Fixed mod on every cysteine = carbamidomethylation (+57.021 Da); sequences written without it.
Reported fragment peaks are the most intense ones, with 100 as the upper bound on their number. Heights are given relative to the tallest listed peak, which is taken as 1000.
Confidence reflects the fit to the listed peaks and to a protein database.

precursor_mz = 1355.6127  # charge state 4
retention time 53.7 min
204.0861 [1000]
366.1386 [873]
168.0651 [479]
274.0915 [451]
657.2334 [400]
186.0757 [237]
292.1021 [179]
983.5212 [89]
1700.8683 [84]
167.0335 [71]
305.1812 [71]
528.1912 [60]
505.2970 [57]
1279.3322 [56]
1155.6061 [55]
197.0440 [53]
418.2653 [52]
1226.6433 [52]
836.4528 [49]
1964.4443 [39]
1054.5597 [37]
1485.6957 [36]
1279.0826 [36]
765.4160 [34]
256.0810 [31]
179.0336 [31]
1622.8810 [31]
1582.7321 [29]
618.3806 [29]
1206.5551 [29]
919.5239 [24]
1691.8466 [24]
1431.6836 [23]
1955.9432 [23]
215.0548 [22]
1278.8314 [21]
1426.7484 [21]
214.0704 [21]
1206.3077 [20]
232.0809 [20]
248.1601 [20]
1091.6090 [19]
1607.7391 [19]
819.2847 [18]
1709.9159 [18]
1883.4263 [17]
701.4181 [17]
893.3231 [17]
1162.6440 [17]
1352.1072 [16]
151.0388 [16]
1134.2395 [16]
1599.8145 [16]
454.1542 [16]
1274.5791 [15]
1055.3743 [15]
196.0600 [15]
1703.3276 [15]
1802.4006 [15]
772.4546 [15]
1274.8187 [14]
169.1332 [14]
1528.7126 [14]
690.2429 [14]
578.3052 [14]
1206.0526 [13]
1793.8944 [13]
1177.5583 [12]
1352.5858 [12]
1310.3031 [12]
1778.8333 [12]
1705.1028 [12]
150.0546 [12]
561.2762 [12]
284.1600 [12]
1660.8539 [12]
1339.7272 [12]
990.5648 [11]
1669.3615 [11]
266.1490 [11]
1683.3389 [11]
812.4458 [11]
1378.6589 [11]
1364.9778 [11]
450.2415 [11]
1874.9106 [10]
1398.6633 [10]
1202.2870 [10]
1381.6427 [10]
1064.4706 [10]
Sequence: QLAHQSNSTNIFFSPVSIATAFAM(+15.99)LSLGTK, glycosylated (about 2222 Da of glycan, composition uncertain), probability 90%
Neutral mass: 5418.422 Da
Marked peaks: 168.0651 -> HexNAc-2H2O oxonium; 186.0757 -> HexNAc-H2O oxonium; 204.0861 -> HexNAc oxonium; 248.1601 -> y2; 266.1490 -> int(SPV-H2O); 274.0915 -> NeuAc-H2O oxonium; 284.1600 -> int(SPV); 292.1021 -> NeuAc oxonium; 305.1812 -> y3; 366.1386 -> HexHexNAc oxonium; 418.2653 -> y4; 450.2415 -> b4; 505.2970 -> y5; 528.1912 -> Hex2HexNAc oxonium; 561.2762 -> b5-NH3; 578.3052 -> b5; 618.3806 -> y6; 657.2334 -> HexHexNAcNeuAc oxonium; 701.4181 -> y7-CH4SO; 765.4160 -> y7; 772.4546 -> y8-CH4SO; 836.4528 -> y8; 919.5239 -> y9-CH4SO; 983.5212 -> y9; 990.5648 -> y10-CH4SO; 1054.5597 -> y10; 1064.4706 -> b10-NH3; 1091.6090 -> y11-CH4SO; 1134.2395 -> Y1+++; 1155.6061 -> y11; 1162.6440 -> y12-CH4SO; 1177.5583 -> b11-NH3; 1226.6433 -> y12; 1339.7272 -> y13; 1426.7484 -> y14; 1622.8810 -> y16; 1700.8683 -> Y1++; 1709.9159 -> y17; 1802.4006 -> Y2++; 1883.4263 -> Y3++; 1964.4443 -> Y4++

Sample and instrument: Conditions of this sample: material: plasma. Digestion of the proteins employed trypsin. The peptide ions were fragmented by HCD.